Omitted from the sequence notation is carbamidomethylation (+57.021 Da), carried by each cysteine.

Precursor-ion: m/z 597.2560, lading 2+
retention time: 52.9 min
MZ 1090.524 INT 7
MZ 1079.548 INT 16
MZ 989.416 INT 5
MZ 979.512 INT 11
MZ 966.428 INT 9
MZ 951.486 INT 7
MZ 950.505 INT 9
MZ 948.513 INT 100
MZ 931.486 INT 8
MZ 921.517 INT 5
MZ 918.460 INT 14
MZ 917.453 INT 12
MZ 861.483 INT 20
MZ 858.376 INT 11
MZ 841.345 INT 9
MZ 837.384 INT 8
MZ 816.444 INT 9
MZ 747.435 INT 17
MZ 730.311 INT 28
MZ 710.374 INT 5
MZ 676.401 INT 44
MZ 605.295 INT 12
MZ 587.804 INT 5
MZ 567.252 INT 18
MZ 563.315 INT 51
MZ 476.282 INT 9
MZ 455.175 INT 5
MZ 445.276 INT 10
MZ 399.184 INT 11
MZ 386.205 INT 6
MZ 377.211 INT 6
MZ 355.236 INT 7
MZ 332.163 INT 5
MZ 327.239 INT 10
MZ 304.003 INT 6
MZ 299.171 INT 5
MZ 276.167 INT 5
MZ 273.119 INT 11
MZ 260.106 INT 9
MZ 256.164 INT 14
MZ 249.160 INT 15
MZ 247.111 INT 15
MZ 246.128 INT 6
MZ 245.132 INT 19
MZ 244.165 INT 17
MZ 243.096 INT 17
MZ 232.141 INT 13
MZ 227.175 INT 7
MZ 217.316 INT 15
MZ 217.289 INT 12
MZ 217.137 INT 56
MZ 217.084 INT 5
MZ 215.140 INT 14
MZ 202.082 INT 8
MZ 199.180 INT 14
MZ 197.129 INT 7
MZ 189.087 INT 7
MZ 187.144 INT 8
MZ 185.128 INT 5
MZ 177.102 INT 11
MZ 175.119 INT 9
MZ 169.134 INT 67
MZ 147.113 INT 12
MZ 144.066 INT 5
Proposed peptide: GFMQYGYDGR (0.90)
Precursor error: +0.3 ppm | Backbone bonds with an ion: 6 of 9 | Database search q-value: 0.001 | Residues whose order the peaks leave open: G1-F2, G6-D8
Fragment assignments:
MZ 1090.524 INT 7 unknown
MZ 1079.548 INT 16 unknown
MZ 989.416 INT 5 y8
MZ 979.512 INT 11 unknown
MZ 966.428 INT 9 unknown
MZ 951.486 INT 7 unknown
MZ 950.505 INT 9 unknown
MZ 948.513 INT 100 unknown
MZ 931.486 INT 8 unknown
MZ 921.517 INT 5 unknown
MZ 918.460 INT 14 unknown
MZ 917.453 INT 12 unknown
MZ 861.483 INT 20 unknown
MZ 858.376 INT 11 y7
MZ 841.345 INT 9 y7-NH3
MZ 837.384 INT 8 unknown
MZ 816.444 INT 9 unknown
MZ 747.435 INT 17 unknown
MZ 730.311 INT 28 y6
MZ 710.374 INT 5 unknown
MZ 676.401 INT 44 unknown
MZ 605.295 INT 12 unknown
MZ 587.804 INT 5 unknown
MZ 567.252 INT 18 y5
MZ 563.315 INT 51 unknown
MZ 476.282 INT 9 unknown
MZ 455.175 INT 5 unknown
MZ 445.276 INT 10 unknown
MZ 399.184 INT 11 unknown
MZ 386.205 INT 6 unknown
MZ 377.211 INT 6 unknown
MZ 355.236 INT 7 unknown
MZ 332.163 INT 5 unknown
MZ 327.239 INT 10 unknown
MZ 304.003 INT 6 unknown
MZ 299.171 INT 5 unknown
MZ 276.167 INT 5 unknown
MZ 273.119 INT 11 unknown
MZ 260.106 INT 9 unknown
MZ 256.164 INT 14 unknown
MZ 249.160 INT 15 unknown
MZ 247.111 INT 15 unknown
MZ 246.128 INT 6 unknown
MZ 245.132 INT 19 unknown
MZ 244.165 INT 17 unknown
MZ 243.096 INT 17 unknown
MZ 232.141 INT 13 y2
MZ 227.175 INT 7 unknown
MZ 217.316 INT 15 unknown
MZ 217.289 INT 12 unknown
MZ 217.137 INT 56 unknown
MZ 217.084 INT 5 unknown
MZ 215.140 INT 14 unknown
MZ 202.082 INT 8 unknown
MZ 199.180 INT 14 unknown
MZ 197.129 INT 7 unknown
MZ 189.087 INT 7 unknown
MZ 187.144 INT 8 unknown
MZ 185.128 INT 5 unknown
MZ 177.102 INT 11 a2
MZ 175.119 INT 9 y1
MZ 169.134 INT 67 unknown
MZ 147.113 INT 12 unknown
MZ 144.066 INT 5 unknown
Likely interfering peptide: LMSNALSTVTR [z=2] - b2 at 245.132 | y2 at 276.167 | b3 at 332.163 | y4 at 476.282 | y5 at 563.315 | y6 at 676.401 | y7 at 747.435 | y8 at 861.483 | y9 at 948.513 | y10 at 1079.548

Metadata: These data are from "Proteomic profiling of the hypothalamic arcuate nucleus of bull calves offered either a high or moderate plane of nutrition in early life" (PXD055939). Taxonomy: Bos taurus. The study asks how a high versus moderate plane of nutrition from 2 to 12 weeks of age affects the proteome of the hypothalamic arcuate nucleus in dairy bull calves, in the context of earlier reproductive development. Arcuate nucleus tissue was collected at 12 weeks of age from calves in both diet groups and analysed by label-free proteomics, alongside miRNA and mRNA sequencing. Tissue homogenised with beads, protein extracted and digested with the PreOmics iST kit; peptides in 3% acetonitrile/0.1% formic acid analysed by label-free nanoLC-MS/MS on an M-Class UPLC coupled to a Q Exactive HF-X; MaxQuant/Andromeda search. Recorded for this sample: material: hypothalamic arcuate nucleus. Proteins were proteolysed with trypsin. Ions fragmented via HCD.